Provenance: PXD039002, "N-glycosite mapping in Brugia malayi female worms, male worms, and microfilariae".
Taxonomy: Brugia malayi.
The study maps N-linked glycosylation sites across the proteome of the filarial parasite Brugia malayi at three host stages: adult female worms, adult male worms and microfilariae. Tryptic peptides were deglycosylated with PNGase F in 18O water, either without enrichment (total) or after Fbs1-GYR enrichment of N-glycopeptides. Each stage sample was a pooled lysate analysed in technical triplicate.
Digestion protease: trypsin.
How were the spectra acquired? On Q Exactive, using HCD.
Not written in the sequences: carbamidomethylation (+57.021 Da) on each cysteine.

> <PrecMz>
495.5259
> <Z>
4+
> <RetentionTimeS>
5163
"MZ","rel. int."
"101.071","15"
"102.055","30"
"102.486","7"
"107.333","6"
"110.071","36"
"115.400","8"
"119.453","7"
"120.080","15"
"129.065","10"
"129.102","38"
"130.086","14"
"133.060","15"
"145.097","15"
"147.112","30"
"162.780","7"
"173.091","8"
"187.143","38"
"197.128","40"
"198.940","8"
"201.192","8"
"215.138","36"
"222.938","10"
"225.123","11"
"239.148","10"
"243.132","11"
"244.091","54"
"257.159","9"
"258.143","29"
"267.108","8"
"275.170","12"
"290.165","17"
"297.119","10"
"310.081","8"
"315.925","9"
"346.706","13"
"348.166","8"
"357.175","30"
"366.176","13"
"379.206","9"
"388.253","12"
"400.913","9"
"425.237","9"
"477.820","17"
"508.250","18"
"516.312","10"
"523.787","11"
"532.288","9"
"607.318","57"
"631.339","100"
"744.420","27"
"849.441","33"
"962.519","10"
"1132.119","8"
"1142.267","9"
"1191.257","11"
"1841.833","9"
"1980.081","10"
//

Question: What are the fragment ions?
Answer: 147.112 y1, 275.170 y2, 388.253 y3, 516.312 y4, 631.339 y5, 744.420 y6, 379.206 b3, 508.250 b4, 607.318 b5, 849.441 b7, 962.519 b8, 532.288 b9 2+, 129.102 y1-H2O, 130.086 y1-NH3, 257.159 y2-H2O, 258.143 y2-NH3, 225.123 b2-NH3, 145.097 internal TA-CO, 173.091 internal TA, 187.143 internal LT-CO, 197.128 internal LT-H2O, 215.138 internal LT, 243.132 internal IE, 244.091 internal DQ, 267.108 internal HE, 348.166 internal HEV-H2O, 357.175 internal IDQ, 366.176 internal HEV, 101.071 imm(Q), 102.055 imm(E), 110.071 imm(H)

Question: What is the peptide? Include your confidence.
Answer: LQHEVIELTATIDQLQK
Certainty: near certain, 99%

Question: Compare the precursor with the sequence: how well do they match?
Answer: Calculation gives m/z 495.5257, hence an error of +0.5 ppm.

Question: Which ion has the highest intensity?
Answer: The identity of the m/z 631.339 peak is y5: the last 5 residues (DQLQK), charge 1+.

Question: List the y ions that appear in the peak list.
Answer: y1, y2, y3, y4, y5 and y6.

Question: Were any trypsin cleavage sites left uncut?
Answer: Missed sites: 0.